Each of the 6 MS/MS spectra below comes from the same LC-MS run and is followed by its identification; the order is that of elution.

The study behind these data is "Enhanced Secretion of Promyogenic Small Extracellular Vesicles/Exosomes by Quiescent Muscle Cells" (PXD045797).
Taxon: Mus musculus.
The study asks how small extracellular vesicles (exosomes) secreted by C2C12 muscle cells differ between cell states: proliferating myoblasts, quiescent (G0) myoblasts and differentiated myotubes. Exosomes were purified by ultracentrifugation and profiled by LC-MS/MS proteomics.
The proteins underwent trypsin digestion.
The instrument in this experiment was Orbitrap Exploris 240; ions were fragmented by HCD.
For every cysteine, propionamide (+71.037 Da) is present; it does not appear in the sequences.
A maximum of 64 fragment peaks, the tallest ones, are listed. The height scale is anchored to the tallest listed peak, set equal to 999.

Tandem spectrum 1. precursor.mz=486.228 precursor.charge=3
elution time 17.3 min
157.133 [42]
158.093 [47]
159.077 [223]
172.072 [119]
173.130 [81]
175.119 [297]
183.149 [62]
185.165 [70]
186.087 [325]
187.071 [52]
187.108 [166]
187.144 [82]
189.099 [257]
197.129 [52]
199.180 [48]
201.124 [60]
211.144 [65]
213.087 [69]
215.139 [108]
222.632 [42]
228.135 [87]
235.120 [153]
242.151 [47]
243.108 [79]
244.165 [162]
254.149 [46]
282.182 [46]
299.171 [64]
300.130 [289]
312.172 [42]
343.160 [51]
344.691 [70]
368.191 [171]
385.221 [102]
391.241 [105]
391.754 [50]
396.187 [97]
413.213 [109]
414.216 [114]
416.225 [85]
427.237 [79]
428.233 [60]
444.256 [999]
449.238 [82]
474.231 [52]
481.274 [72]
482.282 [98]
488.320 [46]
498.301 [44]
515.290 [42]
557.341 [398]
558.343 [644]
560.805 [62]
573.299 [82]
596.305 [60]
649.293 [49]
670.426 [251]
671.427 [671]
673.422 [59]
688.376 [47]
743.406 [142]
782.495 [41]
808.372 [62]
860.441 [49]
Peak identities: 159.077: a2, 187.071: b2, 396.187: y7-NH3^2, 449.238: y4, 596.305: y5, 649.293: b6, 808.372: y7
Possible identities:
1. DAPHVEPDFSSQK | 0.90
Modified residues: none; Calculated monoisotopic mass: 1455.6630 Da; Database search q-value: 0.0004; Precursor neutral mass: 1455.662 Da
Probably mixed in: GGGQIIPTAR, charge 2, m/z 485.28; its peaks: 172.072: b3, 175.119: y1, 300.130: b4, 413.213: b5, 444.256: y4, 557.341: y5, 670.426: y6

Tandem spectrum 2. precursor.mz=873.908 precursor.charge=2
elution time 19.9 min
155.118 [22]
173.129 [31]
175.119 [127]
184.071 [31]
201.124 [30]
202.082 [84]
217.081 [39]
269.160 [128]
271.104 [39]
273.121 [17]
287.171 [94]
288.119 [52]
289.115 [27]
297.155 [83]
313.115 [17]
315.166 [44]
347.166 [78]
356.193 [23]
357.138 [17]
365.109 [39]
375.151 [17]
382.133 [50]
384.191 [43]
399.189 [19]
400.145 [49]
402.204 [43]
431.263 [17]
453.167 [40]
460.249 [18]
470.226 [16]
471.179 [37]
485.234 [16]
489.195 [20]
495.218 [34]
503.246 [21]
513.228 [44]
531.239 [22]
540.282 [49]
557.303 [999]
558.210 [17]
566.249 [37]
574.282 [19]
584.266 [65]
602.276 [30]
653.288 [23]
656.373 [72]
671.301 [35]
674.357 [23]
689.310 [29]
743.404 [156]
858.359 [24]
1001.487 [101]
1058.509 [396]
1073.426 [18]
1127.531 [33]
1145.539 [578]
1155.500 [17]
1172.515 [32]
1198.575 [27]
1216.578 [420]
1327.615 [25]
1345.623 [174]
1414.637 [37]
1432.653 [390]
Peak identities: 173.129: int(SI-CO), 175.119: y1, 184.071: b3-H2O, 201.124: int(SI), 202.082: b3, 217.081: int(SE), 273.121: y2-NH3, 287.171: a4, 288.119: int(SEA), 297.155: b4-H2O, 315.166: b4, 347.166: y3, 375.151: int(SEAS), 384.191: b5-H2O, 460.249: y4, 503.246: a6, 513.228: b6-H2O, 531.239: b6, 540.282: y5-NH3, 557.303: y5, 574.282: a7, 584.266: b7-H2O, 602.276: b7, 656.373: y6, 671.301: b8-H2O, 689.310: b8, 743.404: y7, 1001.487: y9, 1058.509: y10, 1073.426: b12-H2O, 1127.531: y11-H2O, 1145.539: y11, 1198.575: y12-H2O, 1216.578: y12, 1327.615: y13-H2O, 1345.623: y13, 1414.637: y14-H2O, 1432.653: y14
Possible identities:
1. GGSISEASGEESVPLGDR | 0.99
Modified residues: none; Calculated monoisotopic mass: 1745.8068 Da; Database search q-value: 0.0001; Precursor neutral mass: 1745.801 Da

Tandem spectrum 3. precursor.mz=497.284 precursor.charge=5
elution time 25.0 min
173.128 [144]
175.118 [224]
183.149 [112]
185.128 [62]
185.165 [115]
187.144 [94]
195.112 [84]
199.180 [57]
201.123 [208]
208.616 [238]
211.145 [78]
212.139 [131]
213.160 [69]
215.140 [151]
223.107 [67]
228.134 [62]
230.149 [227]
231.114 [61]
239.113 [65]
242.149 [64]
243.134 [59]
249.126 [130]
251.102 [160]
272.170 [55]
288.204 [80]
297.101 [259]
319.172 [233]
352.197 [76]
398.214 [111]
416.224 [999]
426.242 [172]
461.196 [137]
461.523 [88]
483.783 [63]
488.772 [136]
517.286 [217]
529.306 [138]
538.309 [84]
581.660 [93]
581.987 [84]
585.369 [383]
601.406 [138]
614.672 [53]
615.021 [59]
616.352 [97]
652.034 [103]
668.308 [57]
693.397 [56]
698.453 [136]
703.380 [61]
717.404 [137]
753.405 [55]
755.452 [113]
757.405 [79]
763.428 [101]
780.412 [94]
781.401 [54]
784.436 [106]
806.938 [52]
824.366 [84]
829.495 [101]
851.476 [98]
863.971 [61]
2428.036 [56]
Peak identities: 175.118: y1, 208.616: y4^2, 212.139: b2-H2O, 230.149: b2, 319.172: y3, 398.214: y4-H2O, 416.224: y4, 426.242: y8^2, 529.306: b5, 538.309: y14^3, 652.034: b17^3, 757.405: b7, 851.476: y8
Possible identities:
1. TKIEGLDIHFIHVKPPQLPSGR | 0.90
Modified residues: none; Calculated monoisotopic mass: 2481.3856 Da; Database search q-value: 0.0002; Precursor neutral mass: 2481.384 Da

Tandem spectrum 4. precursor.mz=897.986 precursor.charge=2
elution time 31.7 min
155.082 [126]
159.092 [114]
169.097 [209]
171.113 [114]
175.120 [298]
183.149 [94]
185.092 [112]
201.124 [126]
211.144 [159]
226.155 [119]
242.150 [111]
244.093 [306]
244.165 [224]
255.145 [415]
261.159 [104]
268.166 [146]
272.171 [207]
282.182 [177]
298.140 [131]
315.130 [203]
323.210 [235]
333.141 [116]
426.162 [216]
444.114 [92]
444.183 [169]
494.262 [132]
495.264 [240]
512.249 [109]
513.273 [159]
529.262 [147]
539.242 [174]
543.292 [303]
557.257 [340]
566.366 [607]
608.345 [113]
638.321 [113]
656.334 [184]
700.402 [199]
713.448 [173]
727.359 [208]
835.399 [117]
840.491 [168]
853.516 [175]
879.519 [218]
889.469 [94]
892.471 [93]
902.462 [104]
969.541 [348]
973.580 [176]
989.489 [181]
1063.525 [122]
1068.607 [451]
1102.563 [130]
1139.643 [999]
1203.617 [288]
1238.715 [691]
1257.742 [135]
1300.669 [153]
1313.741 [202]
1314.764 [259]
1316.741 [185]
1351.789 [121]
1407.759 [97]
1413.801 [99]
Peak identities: 315.130: int(ADQ), 426.162: b4-H2O, 529.262: a5, 539.242: b5-H2O, 543.292: y5, 557.257: b5, 638.321: b6-H2O, 656.334: b6, 727.359: b7, 840.491: y8, 889.469: parent-NH3^2, 969.541: y9, 1068.607: y10, 1139.643: y11, 1238.715: y12, 1351.789: y13
Possible identities:
1. EADQLVAVEALIHASTK | 0.90
Modified residues: none; Calculated monoisotopic mass: 1793.9523 Da; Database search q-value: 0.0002; Precursor neutral mass: 1793.957 Da

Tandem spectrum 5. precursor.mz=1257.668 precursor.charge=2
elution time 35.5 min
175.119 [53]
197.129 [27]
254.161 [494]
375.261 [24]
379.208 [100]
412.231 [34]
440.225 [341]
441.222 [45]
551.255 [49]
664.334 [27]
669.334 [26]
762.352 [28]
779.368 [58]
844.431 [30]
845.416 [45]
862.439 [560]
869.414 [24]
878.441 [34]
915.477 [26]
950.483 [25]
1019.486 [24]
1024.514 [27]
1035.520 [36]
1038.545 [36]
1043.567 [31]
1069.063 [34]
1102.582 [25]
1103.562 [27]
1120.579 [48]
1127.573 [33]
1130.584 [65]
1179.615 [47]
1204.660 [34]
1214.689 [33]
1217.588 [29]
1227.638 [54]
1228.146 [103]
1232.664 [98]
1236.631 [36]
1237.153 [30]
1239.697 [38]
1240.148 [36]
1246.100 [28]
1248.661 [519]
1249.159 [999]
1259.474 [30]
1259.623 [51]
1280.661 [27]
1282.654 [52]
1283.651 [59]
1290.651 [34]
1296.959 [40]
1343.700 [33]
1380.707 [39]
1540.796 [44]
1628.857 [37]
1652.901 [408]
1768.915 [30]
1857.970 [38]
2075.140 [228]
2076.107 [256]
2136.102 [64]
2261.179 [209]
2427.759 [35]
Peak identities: 175.119: y1, 254.161: b2, 379.208: y3, 412.231: a4, 440.225: b4, 844.431: b8-H2O, 845.416: b8-NH3, 862.439: b8, 869.414: y8-NH3, 1102.582: y20^2, 1179.615: y22^2, 1204.660: a12, 1232.664: b12, 1248.661: parent-H2O^2, 1249.159: parent-NH3^2, 1282.654: y11, 1283.651: y11 isotope, 1628.857: b15, 1652.901: y15, 2075.140: y19, 2136.102: b20, 2261.179: y21
Possible identities:
1. RPGEPPLDLGSIPWLGHALEFGR | 0.90
Modified residues: none; Calculated monoisotopic mass: 2513.3179 Da; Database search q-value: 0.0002; Precursor neutral mass: 2513.321 Da

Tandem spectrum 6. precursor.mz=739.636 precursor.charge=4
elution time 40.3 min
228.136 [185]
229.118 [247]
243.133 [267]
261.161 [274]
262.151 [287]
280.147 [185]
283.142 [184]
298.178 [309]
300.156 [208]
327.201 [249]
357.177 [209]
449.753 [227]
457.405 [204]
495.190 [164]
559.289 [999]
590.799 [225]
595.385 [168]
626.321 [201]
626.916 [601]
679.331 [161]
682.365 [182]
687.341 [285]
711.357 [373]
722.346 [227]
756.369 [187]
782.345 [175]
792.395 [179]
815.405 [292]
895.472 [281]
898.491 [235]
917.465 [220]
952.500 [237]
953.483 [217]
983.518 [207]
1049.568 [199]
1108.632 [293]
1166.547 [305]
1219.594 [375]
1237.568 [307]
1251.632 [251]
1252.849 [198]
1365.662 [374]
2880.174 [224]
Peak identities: 229.118: int(ID), 262.151: y2, 280.147: y5^2, 300.156: int(IDA), 357.177: int(AGID), 559.289: y5, 590.799: b11^2, 626.321: b12^2, 687.341: y6, 711.357: b6, 815.405: y7, 895.472: b8, 952.500: b9, 1166.547: y10, 1219.594: y11-H2O, 1237.568: y11, 1251.632: b12, 1365.662: y12
Possible identities:
1. EHLLM(ox)ALAGIDALLIQASYTQQPAESR | 0.90
Modified residues: oxidation on M5; Calculated monoisotopic mass: 2954.5172 Da; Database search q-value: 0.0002; Precursor neutral mass: 2954.515 Da